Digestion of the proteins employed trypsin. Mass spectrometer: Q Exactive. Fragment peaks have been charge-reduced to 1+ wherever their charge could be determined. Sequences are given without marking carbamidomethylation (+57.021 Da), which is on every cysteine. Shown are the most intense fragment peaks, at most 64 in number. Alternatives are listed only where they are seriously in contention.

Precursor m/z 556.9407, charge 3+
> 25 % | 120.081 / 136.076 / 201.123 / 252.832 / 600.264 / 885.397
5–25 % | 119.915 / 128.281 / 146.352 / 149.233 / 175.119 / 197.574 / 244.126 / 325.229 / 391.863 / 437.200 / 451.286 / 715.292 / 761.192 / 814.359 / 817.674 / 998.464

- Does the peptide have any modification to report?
  None.

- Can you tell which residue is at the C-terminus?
  R (arginine).

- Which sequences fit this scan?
  DGVTQAVLAVDYMMR
Conf.: high

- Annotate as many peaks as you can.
  internal VT (201.123), y(4) (600.264), y(7) (885.397), immonium Y (136.076), y(6) (814.359), y(1) (175.119), y(5) (715.292), y(3) (437.200)